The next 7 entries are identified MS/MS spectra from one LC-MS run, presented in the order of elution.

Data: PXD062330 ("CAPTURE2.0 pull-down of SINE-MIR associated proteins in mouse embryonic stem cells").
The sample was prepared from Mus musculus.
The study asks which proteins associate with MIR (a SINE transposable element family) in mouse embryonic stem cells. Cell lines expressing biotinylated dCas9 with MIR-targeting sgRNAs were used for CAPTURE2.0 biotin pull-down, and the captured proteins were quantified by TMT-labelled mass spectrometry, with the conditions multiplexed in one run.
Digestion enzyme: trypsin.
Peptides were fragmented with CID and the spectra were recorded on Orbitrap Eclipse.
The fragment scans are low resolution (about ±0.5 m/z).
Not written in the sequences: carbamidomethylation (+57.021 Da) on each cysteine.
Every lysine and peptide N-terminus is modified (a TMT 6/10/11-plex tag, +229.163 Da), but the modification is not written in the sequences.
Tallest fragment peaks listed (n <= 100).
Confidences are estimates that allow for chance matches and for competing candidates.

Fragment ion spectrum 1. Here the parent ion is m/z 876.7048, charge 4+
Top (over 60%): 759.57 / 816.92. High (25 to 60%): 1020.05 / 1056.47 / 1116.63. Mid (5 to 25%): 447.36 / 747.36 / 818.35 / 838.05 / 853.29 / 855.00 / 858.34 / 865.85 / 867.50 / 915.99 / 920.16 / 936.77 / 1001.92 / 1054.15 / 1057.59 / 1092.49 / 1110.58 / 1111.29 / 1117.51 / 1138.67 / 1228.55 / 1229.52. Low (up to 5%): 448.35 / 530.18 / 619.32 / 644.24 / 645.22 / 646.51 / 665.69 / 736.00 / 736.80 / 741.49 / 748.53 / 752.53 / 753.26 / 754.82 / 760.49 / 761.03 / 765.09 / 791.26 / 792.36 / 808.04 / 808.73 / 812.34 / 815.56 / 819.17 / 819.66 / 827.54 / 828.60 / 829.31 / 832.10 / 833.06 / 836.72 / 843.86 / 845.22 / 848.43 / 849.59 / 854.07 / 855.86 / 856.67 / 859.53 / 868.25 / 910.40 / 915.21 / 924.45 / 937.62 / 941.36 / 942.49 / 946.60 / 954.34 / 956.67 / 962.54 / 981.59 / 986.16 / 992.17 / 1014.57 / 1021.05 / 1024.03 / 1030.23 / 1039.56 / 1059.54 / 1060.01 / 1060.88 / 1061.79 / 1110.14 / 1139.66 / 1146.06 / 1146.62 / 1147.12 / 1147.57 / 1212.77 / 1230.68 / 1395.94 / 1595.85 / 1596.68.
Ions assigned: y18 3+ or y12 2+ at 816.92 | y16 3+ at 759.57 | b24 3+ at 1020.05 | b8 at 1056.47 | b10 at 1228.55 | y2 at 447.36 | b8 13C at 1057.59 | b20 3+ at 920.16 | b17-NH3 2+ at 1092.49 | y7-H2O at 858.34 | y6 at 747.36 | b10 13C at 1229.52 | y16 2+ at 1138.67 | b7 at 941.36 | b4 at 644.24 | b3 at 530.18 | y6 13C at 748.53 | b6 at 812.34 | y4 at 619.32 | b7 13C at 942.49 | y2 13C at 448.35
ID: DANNPAEN[Deamidated]GDAKTDQAQKAEGAGDAK
Confidence in the match: 0.95
Theoretical neutral mass: 3502.7947 Da | Precursor error: -1.3 ppm | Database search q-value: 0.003

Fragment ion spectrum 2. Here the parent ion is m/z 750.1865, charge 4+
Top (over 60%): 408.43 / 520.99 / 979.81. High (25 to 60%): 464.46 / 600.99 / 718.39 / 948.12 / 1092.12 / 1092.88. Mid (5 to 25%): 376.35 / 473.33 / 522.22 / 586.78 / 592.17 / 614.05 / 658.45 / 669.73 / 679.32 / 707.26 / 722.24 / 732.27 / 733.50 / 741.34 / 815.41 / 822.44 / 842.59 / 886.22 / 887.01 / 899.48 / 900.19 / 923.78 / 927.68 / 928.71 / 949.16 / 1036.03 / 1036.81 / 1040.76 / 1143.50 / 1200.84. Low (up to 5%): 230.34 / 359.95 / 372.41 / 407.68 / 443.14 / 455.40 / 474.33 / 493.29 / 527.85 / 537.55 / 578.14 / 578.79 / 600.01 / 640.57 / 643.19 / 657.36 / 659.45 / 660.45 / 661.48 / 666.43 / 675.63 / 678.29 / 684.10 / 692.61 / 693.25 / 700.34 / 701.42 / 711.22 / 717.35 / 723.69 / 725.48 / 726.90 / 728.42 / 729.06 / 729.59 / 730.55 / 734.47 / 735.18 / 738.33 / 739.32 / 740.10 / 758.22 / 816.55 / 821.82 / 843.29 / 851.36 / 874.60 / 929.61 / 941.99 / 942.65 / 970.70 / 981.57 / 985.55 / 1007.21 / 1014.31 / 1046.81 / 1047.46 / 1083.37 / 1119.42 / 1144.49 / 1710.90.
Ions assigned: y5 2+ at 520.99 | b14 2+ at 979.81 | b3 2+ at 408.43 | b7 2+ at 600.99 | y16 2+ at 1092.12 | y4 2+ at 464.46 | y4 at 927.68 | y12 2+ at 899.48 | y2 at 473.33 | y4 13C at 928.71 | b17 3+ or y11-NH3 2+ at 842.59 | y18 3+ or b12 2+ at 886.22 | y7 2+ at 614.05 | b3 at 815.41 | y5 at 1040.76 | b15 2+ at 1036.03 | b7 at 1200.84 | y1 at 376.35 | y14 2+ at 1007.21 | b3 13C at 816.55 | b5 at 985.55 | y2 13C at 474.33
ID: LKN[Deamidated]GLSQPSEEEADIPKPK
Confidence in the match: 0.98
Theoretical neutral mass: 2996.7205 Da | Precursor error: -1.2 ppm | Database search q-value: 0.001

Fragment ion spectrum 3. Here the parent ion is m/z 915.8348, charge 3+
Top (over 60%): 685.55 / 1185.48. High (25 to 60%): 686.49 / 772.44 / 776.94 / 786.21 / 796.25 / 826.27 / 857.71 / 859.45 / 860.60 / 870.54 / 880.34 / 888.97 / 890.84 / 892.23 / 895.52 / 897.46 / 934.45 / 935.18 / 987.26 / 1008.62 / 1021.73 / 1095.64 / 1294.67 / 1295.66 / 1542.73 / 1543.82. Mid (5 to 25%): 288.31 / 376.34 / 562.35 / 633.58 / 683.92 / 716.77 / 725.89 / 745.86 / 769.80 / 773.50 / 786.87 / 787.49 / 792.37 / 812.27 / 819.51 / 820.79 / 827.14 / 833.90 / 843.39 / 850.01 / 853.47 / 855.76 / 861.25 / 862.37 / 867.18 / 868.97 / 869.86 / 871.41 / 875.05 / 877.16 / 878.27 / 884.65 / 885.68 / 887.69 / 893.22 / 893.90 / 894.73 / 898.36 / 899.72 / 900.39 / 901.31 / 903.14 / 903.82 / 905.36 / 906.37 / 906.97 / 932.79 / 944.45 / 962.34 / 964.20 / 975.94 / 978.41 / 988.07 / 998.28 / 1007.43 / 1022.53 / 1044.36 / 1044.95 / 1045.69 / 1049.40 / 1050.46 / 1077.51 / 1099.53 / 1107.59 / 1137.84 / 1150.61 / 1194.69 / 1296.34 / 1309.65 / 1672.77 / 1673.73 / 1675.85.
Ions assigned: y4 at 685.55 | b21 2+ at 1185.48 | b11 at 1294.67 | y6 at 859.45 | b16-H2O 2+ or a7 at 934.45 | y5 at 772.44 | b18-H2O 2+ at 1021.73 | b17 2+ at 987.26 | y15 2+ at 892.23 | b11 13C at 1295.66 | y4 13C at 686.49 | b15 2+ at 869.86 | y1 at 376.34 | y12 2+ at 769.80 | y5 13C at 773.50 | b13 2+ at 745.86 | b5 at 792.37 | b14 2+ at 819.51 | y8 at 1107.59 | b7 at 962.34 | b8 at 1049.40 | b9 at 1150.61 | y11 2+ at 725.89 | b7-H2O at 944.45 | b6 at 905.36
ID: VQM[Oxidation]TSLGSTGSPVFTFSSPIVK picked at isotope +1
Confidence in the match: 0.99
Theoretical neutral mass: 2743.4872 Da | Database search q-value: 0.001

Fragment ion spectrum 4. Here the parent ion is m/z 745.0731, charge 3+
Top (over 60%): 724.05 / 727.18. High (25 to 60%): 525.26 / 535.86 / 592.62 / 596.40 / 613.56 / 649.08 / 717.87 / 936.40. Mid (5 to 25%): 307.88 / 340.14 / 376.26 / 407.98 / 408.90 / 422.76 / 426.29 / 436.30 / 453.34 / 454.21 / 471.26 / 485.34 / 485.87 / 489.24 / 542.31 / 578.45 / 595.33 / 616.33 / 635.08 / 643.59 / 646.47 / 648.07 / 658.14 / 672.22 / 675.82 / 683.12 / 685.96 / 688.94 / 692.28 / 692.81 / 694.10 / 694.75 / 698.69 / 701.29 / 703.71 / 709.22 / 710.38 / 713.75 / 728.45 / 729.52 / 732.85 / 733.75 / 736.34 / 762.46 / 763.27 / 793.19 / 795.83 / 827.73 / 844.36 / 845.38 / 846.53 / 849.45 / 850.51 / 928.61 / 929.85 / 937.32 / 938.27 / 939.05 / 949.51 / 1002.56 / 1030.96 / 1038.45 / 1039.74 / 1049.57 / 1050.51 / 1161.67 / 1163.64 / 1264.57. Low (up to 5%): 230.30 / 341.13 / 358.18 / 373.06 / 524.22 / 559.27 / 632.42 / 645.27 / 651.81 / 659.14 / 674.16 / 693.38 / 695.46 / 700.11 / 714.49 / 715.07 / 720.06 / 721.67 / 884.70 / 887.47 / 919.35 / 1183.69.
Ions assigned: b11-H2O 2+ at 727.18 | b9 2+ at 649.08 | b8 2+ at 592.62 | y9 2+ at 525.26 | b3-H2O at 596.40 | b7 2+ at 535.86 | y8 at 936.40 | y8 13C at 937.32 | y6 at 762.46 | b4-NH3 at 728.45 | y7 at 849.45 | b5 at 844.36 | b3 2+ at 307.88 | a2 or b6 2+ at 471.26 | y9 at 1049.57 | b10 2+ at 692.28 | b12 2+ at 793.19 | b5 2+ at 422.76 | b4-NH3 13C at 729.52 | y12 2+ at 694.75 | b5 13C at 845.38 | y7 13C at 850.51 | y9 13C at 1050.51 | y11 2+ at 646.47 | y6 13C at 763.27 | b8 at 1183.69
ID: RIDMVPELLSSNLCSLR picked at isotope +1
Confidence in the match: 0.99
Theoretical neutral mass: 2231.1969 Da | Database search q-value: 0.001

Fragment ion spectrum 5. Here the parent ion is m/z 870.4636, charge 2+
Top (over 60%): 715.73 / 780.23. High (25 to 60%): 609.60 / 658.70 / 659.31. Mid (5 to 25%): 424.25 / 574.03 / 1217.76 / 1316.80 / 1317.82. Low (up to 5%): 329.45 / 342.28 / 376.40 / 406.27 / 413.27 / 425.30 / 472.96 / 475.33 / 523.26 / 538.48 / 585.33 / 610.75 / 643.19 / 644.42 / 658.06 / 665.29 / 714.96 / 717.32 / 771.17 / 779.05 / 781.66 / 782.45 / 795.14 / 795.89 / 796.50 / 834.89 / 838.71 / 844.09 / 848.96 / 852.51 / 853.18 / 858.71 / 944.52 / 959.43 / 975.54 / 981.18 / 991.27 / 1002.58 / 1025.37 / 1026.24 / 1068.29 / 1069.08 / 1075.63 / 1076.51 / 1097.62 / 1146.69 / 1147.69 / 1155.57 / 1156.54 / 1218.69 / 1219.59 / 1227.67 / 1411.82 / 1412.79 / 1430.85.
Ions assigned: b12 at 1316.80 | y3 at 424.25 | b11 at 1217.76 | b7 at 781.66 | b11 13C at 1218.69 | b5 at 585.33 | b9 at 1075.63 | b10 at 1146.69 | y7 at 796.50 | y8 at 959.43 | y10 at 1155.57 | y3 13C at 425.30 | y10 13C at 1156.54 | b9 13C at 1076.51
ID: VGAGAPVYMAAVLEY
Confidence in the match: 0.90
Theoretical neutral mass: 1738.9167 Da | Precursor error: -2.3 ppm

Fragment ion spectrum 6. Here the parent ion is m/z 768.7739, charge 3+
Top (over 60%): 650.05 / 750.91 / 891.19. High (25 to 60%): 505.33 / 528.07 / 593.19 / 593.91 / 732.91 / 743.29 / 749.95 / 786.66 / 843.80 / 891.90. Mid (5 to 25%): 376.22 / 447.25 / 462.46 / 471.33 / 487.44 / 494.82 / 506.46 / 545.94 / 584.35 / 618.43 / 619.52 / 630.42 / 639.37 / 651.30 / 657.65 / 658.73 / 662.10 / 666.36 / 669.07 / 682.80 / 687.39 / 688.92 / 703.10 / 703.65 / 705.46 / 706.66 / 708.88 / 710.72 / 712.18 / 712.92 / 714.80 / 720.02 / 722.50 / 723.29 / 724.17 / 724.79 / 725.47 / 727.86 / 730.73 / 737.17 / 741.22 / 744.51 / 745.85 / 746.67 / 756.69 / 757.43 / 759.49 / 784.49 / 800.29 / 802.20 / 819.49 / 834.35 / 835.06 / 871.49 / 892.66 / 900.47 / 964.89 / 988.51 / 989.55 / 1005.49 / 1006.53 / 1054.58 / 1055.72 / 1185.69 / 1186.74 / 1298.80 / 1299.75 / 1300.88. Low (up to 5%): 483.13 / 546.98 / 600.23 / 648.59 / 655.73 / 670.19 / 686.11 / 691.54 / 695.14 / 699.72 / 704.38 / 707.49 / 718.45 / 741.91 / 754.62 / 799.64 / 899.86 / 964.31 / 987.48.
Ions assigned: b10 2+ at 650.05 | b14-H2O 2+ at 891.19 | b11 2+ at 743.29 | b13 2+ at 843.80 | y2 at 505.33 | b8 2+ at 528.07 | b9 2+ at 593.19 | y1 at 376.22 | y4 at 705.46 | b10 at 1298.80 | y3 at 618.43 | y6 at 1005.49 | y5 at 819.49 | y6-NH3 at 988.51 | y6 13C at 1006.53 | y2 13C at 506.46 | b10 13C at 1299.75 | y4-H2O at 687.39 | b9-H2O 2+ at 584.35 | b12 2+ at 800.29 | y6-NH3 13C at 989.55 | b8 at 1054.58 | b9 at 1185.69 | b8 13C at 1055.72 | y3 13C at 619.52
ID: ITPLESALMIWNSIEK picked at isotope +1
Confidence in the match: 0.90
Theoretical neutral mass: 2302.3012 Da | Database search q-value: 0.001

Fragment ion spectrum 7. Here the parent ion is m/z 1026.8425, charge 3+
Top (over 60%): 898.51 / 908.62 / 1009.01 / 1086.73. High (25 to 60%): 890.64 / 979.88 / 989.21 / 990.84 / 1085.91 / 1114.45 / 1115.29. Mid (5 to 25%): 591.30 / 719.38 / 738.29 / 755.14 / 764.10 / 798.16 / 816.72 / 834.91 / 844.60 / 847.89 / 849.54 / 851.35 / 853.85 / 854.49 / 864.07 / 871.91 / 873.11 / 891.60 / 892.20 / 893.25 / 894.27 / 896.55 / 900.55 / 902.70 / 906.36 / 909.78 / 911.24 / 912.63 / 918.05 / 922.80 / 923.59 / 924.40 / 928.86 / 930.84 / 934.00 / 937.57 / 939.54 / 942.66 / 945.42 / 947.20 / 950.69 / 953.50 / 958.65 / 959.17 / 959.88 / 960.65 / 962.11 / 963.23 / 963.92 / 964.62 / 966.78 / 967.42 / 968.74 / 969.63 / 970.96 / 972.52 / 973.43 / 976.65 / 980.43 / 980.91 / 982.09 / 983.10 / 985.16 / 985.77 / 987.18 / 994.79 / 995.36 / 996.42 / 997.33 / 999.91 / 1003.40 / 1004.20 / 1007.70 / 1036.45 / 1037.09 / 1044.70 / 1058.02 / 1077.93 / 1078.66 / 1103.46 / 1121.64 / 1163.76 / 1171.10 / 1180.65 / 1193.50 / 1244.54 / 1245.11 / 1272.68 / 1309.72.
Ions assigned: y8 at 908.62 | b15 2+ at 898.51 | b19 2+ at 1114.45 | b18 2+ at 1085.91 | b16 2+ at 979.88 | y9 at 1007.70 | b9 at 1180.65 | y7 at 851.35 | b6 at 849.54 | y8 13C at 909.78 | y6 at 738.29 | y5 at 591.30
ID: FQSSAVM[Oxidation]ALQEASEAYLVGLFEDTNL
Confidence in the match: 0.90
Theoretical neutral mass: 3077.5106 Da | Precursor error: -1.6 ppm | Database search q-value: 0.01